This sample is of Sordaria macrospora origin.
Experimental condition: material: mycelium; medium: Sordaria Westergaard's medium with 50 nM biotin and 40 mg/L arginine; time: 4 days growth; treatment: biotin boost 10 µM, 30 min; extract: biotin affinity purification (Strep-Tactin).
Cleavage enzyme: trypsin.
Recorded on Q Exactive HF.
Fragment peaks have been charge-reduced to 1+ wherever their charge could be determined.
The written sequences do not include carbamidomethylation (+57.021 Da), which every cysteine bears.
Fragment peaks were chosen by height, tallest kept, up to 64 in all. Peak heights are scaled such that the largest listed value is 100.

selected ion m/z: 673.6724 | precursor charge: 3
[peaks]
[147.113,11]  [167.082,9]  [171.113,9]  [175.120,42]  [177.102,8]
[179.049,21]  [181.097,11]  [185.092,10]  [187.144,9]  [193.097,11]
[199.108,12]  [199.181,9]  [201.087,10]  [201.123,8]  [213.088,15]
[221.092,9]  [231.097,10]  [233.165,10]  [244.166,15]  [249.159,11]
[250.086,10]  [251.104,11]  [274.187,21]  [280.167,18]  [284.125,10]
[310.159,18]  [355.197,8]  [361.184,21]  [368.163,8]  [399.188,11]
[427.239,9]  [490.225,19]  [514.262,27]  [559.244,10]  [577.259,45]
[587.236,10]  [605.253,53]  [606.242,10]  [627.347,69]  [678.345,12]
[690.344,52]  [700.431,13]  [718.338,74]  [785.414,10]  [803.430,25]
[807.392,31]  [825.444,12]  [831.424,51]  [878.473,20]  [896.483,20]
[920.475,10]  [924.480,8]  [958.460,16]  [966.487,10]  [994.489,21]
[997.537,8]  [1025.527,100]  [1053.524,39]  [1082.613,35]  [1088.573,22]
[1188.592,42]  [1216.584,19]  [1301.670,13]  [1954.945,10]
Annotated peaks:
175.120,y1 +R
361.184,y3 +AD
181.097,y3++
490.225,y4 +E
605.253,y5 +S(+27.99)
718.338,y6 +I
831.424,y7 +L
994.489,y8 +Y
514.262,b4
627.347,b5 +I
825.444,b7 +PT
896.483,b8 +A
1025.527,b9 +E
1188.592,b10 +Y
1301.670,b11 +L
587.236,y5-H2O
878.473,b8-H2O
997.537,a9
171.113,int. PT-CO
199.108,int. PT
201.087,int. AE
399.188,int. PTAE
Candidate: LRDEIPTAEYLIS(+27.99)EADR
Match confidence: 0.85
Not ruled out: something unlisted [0.15]
Mods: formylation on S13
Chemical formula: C87H139N23O32
Error: -0.1 ppm
Explained intensity: 50%
Backbone bonds with an ion: 11 of 16
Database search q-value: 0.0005
From protein: Biotin carboxylase (SMACR_09567, A0A8S8ZG96)
Location: 1365-1381